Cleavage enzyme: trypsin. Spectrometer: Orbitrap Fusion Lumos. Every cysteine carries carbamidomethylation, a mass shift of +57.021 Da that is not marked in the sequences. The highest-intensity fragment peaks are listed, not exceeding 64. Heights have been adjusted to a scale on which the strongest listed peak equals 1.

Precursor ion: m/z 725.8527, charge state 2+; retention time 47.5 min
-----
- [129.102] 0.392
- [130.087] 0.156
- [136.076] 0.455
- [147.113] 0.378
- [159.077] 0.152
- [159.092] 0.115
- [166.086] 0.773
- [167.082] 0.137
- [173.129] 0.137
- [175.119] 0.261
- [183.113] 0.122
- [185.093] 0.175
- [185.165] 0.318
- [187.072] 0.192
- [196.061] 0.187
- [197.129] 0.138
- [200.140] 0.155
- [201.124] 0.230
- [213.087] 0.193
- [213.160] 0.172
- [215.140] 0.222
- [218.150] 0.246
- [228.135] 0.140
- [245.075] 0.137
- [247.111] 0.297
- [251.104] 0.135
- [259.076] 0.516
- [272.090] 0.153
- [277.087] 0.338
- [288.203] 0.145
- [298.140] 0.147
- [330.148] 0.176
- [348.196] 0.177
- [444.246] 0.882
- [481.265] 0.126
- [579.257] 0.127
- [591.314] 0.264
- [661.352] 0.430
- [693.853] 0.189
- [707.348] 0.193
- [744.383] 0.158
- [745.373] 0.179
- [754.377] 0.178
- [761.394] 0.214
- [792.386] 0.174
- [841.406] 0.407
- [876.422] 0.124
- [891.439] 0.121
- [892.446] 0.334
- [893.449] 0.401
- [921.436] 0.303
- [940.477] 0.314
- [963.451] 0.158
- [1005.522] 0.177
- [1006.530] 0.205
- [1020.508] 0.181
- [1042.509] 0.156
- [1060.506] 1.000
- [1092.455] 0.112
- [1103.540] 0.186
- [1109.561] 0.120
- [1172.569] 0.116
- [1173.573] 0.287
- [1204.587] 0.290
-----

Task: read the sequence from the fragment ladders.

The precursor has m/z 725.8527 and charge 2+, which gives a neutral mass of 1449.691 Da.

The y series is read from the C-terminus and starts from water plus a proton (19.018):
y1 147.113: +128.095 = K
y2 218.150: +71.037 = A
y4 444.246: +226.096 = a mass that would fit E + P
y5 591.314: +147.068 = F
y6 754.377: +163.063 = Y
y7 841.406: +87.029 = S
y8 940.477: +99.071 = V
y9 1103.540: +163.063 = Y
y10 1204.587: +101.047 = T
Interval from the last y ion to the full peptide (MH+): 246.11 = a mass that would fit M(+15.99) + V

That gives <246.11>TYVSYF<226.096>AK; these steps do not settle the rest.

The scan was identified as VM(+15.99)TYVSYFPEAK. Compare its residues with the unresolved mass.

246.11 Da is VM(+15.99), whose residues add up to 246.104.
226.096 Da is PE, whose residues add up to 226.095.
Total: 1449.685 Da calculated, 1449.691 Da from the precursor.

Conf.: 99%
Fragment assignments:
129.102 y1-H2O
130.087 y1-NH3
136.076 Imm-Y
147.113 y1
183.113 b2-CH4SO
200.140 y2-H2O
201.124 y2-NH3
218.150 y2
247.111 b2
298.140 PEA internal
330.148 b3-H2O
444.246 y4
591.314 y5
693.853 precursor-CH4SO++
754.377 y6
841.406 y7
940.477 y8
1103.540 y9
1204.587 y10